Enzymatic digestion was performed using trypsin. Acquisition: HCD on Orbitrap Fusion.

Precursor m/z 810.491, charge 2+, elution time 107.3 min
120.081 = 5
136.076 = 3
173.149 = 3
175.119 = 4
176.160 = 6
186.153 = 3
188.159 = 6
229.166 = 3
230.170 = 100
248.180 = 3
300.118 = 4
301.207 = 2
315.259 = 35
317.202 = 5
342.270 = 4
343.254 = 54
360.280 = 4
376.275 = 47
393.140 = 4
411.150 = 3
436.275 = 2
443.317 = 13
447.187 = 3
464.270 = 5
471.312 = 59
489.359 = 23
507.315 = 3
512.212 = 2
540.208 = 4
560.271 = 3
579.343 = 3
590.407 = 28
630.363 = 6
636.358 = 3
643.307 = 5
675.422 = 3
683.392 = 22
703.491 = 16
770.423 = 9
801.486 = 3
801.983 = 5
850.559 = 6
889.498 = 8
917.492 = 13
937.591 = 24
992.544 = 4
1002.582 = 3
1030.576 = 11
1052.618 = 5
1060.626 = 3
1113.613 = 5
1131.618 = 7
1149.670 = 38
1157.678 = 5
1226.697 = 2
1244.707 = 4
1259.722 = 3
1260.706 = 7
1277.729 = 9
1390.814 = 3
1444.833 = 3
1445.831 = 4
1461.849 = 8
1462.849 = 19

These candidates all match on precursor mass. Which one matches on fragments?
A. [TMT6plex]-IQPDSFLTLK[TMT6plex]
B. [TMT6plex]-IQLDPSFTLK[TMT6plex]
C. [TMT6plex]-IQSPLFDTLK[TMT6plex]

A fits best. Matches among the b and y ions: 17 for A, 10 for B and 10 for C.

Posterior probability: 99%
Peak annotations:
imm F 120.081
whole tag 230.170
internal-PDS 300.118
a1 315.259
b1 343.254
y1 376.275
a2 443.317
internal-PDSF 447.187
b2 471.312
y2 489.359
internal-PDSFL 560.271
y3 590.407
y9-18^2 630.363
b4 683.392
y4 703.491
b5 770.423
precursor-18^2 801.486
precursor-17^2 801.983
y5 850.559
a6 889.498
b6 917.492
y6 937.591
a7 1002.582
b7 1030.576
y7 1052.618
b8-18 1113.613
b8 1131.618
y8 1149.670
b9-18 1226.697
b9 1244.707
y9-18 1259.722
y9-17 1260.706
y9 1277.729